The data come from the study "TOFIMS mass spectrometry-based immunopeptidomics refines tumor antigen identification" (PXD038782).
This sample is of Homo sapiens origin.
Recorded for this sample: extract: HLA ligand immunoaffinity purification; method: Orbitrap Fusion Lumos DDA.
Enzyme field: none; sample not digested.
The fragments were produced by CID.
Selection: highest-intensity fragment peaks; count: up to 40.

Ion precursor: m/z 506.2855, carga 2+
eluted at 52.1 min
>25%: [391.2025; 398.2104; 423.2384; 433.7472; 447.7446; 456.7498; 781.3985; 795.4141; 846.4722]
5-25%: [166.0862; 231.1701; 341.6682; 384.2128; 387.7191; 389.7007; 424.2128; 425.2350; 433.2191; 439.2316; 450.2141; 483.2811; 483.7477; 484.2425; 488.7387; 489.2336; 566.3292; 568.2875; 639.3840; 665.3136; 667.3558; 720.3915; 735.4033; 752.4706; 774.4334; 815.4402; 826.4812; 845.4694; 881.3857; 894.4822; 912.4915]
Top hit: VPFSHVNIV
Confidence: very high
Elemental formula: C48H74N12O12
Monoisotopic mass: 1010.5549 Da
Error: +1.5 ppm
Source protein: ER membrane protein complex subunit 1 (EMC1, Q8N766)
Residues: 192-200
Neutral mass: 1010.556 Da
Stretches of unproven order: F3-H5
Peaks accounted for:
231.17 y2
815.44 y7
912.49 y8
456.75 y8(2+)
568.29 b5
667.36 b6
781.40 b7
391.20 b7(2+)
894.48 b8
447.74 b8(2+)
439.23 b8-17(2+)